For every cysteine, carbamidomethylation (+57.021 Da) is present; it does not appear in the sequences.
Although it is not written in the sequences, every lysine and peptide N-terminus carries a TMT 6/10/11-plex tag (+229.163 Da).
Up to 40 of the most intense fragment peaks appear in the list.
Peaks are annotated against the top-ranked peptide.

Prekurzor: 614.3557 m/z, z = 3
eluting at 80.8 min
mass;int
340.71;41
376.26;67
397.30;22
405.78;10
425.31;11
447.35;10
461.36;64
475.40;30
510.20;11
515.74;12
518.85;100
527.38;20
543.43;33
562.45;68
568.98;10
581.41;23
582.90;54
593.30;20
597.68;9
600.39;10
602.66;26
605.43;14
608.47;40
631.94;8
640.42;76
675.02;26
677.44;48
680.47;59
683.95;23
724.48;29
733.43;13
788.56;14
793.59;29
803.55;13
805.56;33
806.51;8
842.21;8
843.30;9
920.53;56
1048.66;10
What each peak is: 518.85 -> b7++ | 640.42 -> b9++ | 562.45 -> y3 | 376.26 -> y1 | 680.47 -> b4 | 920.53 -> y6 | 582.90 -> b8++ | 677.44 -> y4 | 340.71 -> b4++ | 608.47 -> prec-H2O+++ | 805.56 -> y5 | 543.43 -> b3 | 475.40 -> y2 | 793.59 -> b5 | 724.48 -> b11-H2O++ | 675.02 -> b10-H2O++ | 683.95 -> b10++ | 581.41 -> y8++ | 397.30 -> b5++ | 788.56 -> y5-NH3 | 733.43 -> b11++ | 1048.66 -> y7 | 806.51 -> y5 isotope
Suggested sequence: LSLHLQDQDSVK
Certainty: 99%
PTMs: only the fixed ones
Precursor mass error: -0.4 ppm
Matched intensity: 77%
Bond coverage: 9 of 11
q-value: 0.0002
Species: Homo sapiens
Observed mass: 1840.045 Da

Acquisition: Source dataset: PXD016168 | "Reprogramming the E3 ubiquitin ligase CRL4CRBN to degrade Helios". The biological material was derived from Homo sapiens. Digest: trypsin. These are CID spectra acquired on Orbitrap Fusion Lumos. The fragment scans are low resolution (about ±0.5 m/z).